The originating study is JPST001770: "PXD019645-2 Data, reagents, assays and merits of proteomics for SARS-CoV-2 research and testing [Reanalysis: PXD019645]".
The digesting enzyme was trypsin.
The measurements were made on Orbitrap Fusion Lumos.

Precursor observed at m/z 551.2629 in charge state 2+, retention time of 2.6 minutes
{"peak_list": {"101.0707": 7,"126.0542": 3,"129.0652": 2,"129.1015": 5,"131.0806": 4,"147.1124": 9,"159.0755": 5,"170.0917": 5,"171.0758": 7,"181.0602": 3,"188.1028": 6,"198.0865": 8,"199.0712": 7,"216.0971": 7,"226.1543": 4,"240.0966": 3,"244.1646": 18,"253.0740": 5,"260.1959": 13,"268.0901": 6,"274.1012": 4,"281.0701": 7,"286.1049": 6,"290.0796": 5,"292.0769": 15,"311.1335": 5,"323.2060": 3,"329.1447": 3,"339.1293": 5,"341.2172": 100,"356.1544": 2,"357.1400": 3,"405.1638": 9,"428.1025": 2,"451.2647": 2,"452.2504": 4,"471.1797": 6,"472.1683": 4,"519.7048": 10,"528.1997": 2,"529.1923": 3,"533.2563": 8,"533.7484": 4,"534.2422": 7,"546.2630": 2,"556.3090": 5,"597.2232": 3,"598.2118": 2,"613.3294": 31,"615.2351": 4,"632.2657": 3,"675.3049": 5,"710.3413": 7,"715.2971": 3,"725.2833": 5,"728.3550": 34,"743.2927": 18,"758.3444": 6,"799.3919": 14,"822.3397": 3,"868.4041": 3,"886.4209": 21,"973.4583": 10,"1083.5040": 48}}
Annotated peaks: 101.0707 -> a1; 129.1015 -> y1-18; 131.0806 -> internal SA-28; 147.1124 -> y1; 159.0755 -> internal SA; 188.1028 -> a2; 198.0865 -> b2-18; 199.0712 -> b2-17; 216.0971 -> b2; 226.1543 -> y2-18; 244.1646 -> y2; 274.1012 -> internal SAD; 286.1049 -> b3-17; 323.2060 -> y3-18; 341.2172 -> y3; 356.1544 -> b4-18; 357.1400 -> b4-17; 451.2647 -> y4-18; 452.2504 -> y4-17; 471.1797 -> b5-18; 472.1683 -> b5-17; 528.1997 -> b6-18; 529.1923 -> b6-17; 556.3090 -> y5; 613.3294 -> y6; 615.2351 -> b7-18; 710.3413 -> y7-18; 728.3550 -> y7; 743.2927 -> b8-18; 799.3919 -> y8; 886.4209 -> y9; 973.4583 -> y10
Leading candidate: QSSADGSQPPK 99%
Modified residues: none; Formula: C44H72N14O19; Calculated monoisotopic mass: 1100.5098 Da; Error: +1.3 ppm; Intensity explained: 63%; Bonds covered: 9 of 10; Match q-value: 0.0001